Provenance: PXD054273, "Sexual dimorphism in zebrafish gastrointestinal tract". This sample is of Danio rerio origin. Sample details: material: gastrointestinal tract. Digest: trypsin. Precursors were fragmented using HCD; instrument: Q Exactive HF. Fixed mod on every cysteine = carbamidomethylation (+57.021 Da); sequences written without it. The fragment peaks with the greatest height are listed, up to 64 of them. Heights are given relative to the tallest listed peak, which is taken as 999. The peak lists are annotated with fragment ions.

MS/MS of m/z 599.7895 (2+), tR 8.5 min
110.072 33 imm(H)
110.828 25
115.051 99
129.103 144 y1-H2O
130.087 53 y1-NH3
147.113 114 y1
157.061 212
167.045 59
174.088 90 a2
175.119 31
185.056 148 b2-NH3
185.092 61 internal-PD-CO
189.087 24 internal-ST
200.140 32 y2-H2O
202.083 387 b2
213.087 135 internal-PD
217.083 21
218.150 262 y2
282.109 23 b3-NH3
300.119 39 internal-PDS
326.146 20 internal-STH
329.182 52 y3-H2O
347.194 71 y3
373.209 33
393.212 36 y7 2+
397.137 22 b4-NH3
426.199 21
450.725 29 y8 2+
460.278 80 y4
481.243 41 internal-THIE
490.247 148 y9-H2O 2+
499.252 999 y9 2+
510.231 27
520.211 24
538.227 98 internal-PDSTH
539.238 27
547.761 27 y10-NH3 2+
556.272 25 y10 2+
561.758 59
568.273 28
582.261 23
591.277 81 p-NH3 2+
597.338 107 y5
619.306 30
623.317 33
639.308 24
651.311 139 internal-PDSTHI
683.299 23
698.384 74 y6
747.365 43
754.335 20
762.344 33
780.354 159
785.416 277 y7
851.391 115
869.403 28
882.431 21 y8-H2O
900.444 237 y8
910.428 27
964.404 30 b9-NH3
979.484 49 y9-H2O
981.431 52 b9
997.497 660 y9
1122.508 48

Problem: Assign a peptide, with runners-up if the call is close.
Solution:
  SNPDSTHIEAK, confident

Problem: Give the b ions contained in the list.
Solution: b2 and b9.

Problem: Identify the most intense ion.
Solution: For m/z 499.252, the assignment is y9 2+: the last 9 residues (PDSTHIEAK), charge 2+.

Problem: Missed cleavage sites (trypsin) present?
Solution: None were missed.

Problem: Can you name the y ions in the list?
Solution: y1, y2, y3, y4, y5, y6, y7, y8, y9 and y10.